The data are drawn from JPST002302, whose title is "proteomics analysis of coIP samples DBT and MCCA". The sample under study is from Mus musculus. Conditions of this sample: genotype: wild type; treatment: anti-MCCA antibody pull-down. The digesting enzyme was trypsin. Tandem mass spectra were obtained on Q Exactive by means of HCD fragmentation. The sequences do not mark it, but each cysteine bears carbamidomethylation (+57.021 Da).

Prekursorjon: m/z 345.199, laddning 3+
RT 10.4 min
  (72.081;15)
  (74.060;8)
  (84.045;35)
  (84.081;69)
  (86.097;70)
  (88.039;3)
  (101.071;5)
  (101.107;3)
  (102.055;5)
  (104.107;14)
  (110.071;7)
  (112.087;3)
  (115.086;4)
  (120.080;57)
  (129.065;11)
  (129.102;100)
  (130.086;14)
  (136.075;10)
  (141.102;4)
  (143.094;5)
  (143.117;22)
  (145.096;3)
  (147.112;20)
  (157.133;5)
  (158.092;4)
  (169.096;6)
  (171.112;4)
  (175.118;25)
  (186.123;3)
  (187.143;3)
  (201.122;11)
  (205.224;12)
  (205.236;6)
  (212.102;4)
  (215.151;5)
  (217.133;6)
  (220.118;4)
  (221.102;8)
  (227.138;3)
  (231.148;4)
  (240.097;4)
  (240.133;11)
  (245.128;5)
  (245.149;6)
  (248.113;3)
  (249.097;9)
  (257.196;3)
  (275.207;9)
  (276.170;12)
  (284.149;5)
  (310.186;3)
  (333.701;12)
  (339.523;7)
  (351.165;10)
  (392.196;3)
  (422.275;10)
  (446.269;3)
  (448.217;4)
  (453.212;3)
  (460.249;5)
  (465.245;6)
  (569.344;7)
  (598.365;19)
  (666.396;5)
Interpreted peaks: [(147.112, "y(1) +K"), (74.060, "y(1)++"), (275.207, "y(2) +K"), (422.275, "y(3) +F"), (569.344, "y(4) +F"), (666.396, "y(5) +P"), (333.701, "y(5)++"), (240.097, "b(2) +[-17.0265]-QQ"), (465.245, "b(4) +KP"), (129.102, "y(1)-H2O"), (130.086, "y(1)-NH3"), (257.196, "y(2)-H2O"), (351.165, "b(3)-NH3"), (448.217, "b(4)-NH3"), (84.045, "a(1)"), (212.102, "a(2)"), (339.523, "parent-NH3+++"), (392.196, "internal PFF"), (84.081, "immonium K-NH3"), (101.071, "immonium Q"), (101.107, "immonium K"), (120.080, "immonium F")]
Candidate peptides: {"[-17.0265]-QQKPFFKK": 0.99}
Molecular formula: C51H76N12O11; Monoisotopic mass: 1032.5757 Da; Protein match: Titin (Ttn, A2ASS6); Position in protein: 1706-1713; Protein's organism: Mus musculus; Precursor neutral mass: 1032.575 Da